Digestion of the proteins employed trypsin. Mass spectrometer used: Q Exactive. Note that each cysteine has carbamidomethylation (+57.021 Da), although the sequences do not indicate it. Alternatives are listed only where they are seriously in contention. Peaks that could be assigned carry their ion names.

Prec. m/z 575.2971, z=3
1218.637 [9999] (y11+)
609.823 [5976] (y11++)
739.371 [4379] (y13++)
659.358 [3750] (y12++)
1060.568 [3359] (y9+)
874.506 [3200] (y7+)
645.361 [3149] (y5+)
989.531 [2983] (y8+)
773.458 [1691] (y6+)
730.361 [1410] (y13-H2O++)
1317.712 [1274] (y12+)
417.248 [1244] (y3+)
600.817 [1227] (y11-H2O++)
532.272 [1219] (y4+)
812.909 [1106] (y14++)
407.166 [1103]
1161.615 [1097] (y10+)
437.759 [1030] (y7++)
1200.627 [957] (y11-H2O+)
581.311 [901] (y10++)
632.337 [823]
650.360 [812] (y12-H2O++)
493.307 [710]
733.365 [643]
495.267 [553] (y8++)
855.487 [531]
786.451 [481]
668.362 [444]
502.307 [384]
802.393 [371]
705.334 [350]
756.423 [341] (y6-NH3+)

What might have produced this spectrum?
VFCVGTADTKLDELR
Confidence in the match: 0.99
Lower-ranked matches: n/a

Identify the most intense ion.
The m/z 1218.637 peak is y11+, meaning the last 11 residues (GTADTKLDELR), charge 1+.

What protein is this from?
AT5G66420 protein (At5g66420, Q9FJZ7), residues 8 to 22.